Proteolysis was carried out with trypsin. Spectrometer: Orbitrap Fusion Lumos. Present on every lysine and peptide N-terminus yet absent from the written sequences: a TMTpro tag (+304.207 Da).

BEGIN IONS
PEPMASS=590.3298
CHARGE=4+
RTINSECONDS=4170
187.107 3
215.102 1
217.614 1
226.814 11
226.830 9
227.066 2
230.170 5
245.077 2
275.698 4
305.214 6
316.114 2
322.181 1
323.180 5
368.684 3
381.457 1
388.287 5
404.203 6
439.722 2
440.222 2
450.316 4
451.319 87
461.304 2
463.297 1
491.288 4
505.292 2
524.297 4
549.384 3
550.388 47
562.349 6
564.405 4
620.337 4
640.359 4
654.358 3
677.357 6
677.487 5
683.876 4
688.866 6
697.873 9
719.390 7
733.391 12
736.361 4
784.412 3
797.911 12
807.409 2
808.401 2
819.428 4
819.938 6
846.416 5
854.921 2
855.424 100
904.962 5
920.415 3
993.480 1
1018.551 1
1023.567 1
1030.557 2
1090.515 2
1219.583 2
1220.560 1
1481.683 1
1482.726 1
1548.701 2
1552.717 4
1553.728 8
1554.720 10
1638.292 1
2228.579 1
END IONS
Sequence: WEGITRPYSAEDVVK [99%]
Elemental formula: C95[13C]14H170N22[15N]4O31 | Calculated monoisotopic mass: 2357.2876 Da | Precursor mass error: +1.0 ppm | Matched intensity: 68% | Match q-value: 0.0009 | Residues the ladder does not order: I4-R6, P7-Y8
Annotation:
187.11: internal-DV-CO
215.10: internal-DV
227.07: internal-ED-H2O
245.08: internal-ED
275.70: y2(2+)
305.21: intact tag
316.11: internal-AED
451.32: y1
463.30: a1
491.29: b1
524.30: b6(2+)
550.39: y2
620.34: b2
654.36: b8(2+)
677.36: b3
688.87: b9-H2O(2+)
697.87: b9(2+)
733.39: b10(2+)
797.91: b11(2+)
846.42: b12-H2O(2+)
855.42: b12(2+)
904.96: b13(2+)
1030.56: b6-NH3